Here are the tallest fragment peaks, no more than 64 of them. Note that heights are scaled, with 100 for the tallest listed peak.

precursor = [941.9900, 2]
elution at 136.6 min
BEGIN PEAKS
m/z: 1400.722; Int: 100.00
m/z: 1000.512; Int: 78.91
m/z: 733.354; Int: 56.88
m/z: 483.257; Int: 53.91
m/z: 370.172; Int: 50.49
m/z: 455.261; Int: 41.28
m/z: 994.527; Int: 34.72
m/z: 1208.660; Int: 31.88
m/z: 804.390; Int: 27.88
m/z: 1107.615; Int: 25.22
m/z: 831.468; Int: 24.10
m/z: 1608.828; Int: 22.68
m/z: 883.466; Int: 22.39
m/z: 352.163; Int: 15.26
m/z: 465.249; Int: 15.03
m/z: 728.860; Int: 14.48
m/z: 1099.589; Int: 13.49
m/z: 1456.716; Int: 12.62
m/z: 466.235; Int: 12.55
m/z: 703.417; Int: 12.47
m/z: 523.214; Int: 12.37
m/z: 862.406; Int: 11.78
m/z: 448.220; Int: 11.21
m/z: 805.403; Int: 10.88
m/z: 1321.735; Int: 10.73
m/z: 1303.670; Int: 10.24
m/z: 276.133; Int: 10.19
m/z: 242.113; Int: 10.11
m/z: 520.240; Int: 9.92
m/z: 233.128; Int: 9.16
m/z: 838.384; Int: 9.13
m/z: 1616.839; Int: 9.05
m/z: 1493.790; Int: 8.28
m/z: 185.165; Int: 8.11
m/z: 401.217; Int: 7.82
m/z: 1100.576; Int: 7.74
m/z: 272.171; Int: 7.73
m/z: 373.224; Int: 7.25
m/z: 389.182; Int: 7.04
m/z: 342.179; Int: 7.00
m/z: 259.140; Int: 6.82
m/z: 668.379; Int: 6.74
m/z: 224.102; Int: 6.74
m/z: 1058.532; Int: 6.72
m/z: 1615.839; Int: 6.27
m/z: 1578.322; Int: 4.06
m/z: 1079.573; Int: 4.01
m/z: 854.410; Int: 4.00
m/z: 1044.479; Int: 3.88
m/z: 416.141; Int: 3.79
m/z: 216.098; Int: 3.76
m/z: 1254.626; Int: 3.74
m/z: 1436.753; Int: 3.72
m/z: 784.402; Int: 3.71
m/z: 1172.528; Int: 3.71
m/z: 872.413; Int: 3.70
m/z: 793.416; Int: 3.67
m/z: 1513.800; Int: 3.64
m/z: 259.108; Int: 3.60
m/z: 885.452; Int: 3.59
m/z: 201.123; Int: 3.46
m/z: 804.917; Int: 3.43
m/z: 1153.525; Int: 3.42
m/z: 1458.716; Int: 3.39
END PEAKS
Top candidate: PGSQLPGFVPVAPIC(+57.02)TDK
Reliability: confident, 99%
Modifications: carbamidomethylation on C15
Formula: C85H135N21O25S
Calculated monoisotopic mass: 1881.9659 Da
Error: -0.2 ppm
Matched intensity: 57%
Bond coverage: 9 of 17
Protein's organism: Homo sapiens
Precursor neutral mass: 1881.965 Da
Peak assignments: 523.214 = y4, 733.354 = y6, 804.390 = y7, 1000.512 = y9, 1099.589 = y10, 1303.670 = y12, 1400.722 = y13, 1513.800 = y14, 242.113 = b3, 370.172 = b4, 483.257 = b5, 784.402 = b8, 883.466 = b9, 885.452 = y8-H2O, 224.102 = b3-H2O, 352.163 = b4-H2O, 465.249 = b5-H2O, 342.179 = a4, 455.261 = a5, 216.098 = SQ internal, 401.217 = PGFV internal

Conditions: Species sampled: Homo sapiens. A methods benchmark asking whether a fast online 2D SCX-RP UHPLC-MS/MS workflow can match or beat long-gradient 1D RP UHPLC-MS/MS for proteome coverage, given total analysis time and sample amount. A human cell lysate digest was analysed by 1D runs with gradients from 45 to 600 min in triplicate, and by 2D runs with short or long gradients over SCX salt-step fractions. Experimental condition: material: cell lysate tryptic digest; method: 1D RP UHPLC-MS/MS, 240 min gradient. Fragmented by HCD.